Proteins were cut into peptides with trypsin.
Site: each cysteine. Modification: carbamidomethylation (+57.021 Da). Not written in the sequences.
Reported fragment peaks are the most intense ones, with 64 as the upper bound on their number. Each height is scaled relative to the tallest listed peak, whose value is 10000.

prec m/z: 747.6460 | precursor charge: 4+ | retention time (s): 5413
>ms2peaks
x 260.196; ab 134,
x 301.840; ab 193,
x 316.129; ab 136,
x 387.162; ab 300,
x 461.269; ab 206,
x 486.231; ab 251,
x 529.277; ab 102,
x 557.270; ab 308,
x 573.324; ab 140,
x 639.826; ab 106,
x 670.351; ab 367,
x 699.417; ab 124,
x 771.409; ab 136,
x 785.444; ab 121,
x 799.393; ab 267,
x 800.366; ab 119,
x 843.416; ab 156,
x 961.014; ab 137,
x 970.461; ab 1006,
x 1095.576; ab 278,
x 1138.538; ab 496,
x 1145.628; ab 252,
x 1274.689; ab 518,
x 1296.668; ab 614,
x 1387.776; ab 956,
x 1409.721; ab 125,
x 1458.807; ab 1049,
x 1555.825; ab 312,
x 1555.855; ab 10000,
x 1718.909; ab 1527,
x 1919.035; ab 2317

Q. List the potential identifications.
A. AVWEALENGVSLYPALEGRFPQVSNIK
Probability correct: 99%

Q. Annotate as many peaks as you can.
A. 260.196: y(2) | 316.129: internal WE | 387.162: internal WEA | 461.269: y(4) | 486.231: b(4) | 529.277: a(5) | 557.270: b(5) | 573.324: y(10) 2+ | 670.351: b(6) | 785.444: y(7) | 799.393: b(7) | 970.461: b(9) | 1138.538: b(11)-H2O | 1145.628: y(10) | 1274.689: y(11) | 1387.776: y(12) | 1458.807: y(13) | 1555.855: y(14) | 1718.909: y(15) | 1919.035: y(17)

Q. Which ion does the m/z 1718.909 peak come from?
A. m/z 1718.909 = y(15); the last 15 residues (YPALEGRFPQVSNIK), charge 1+.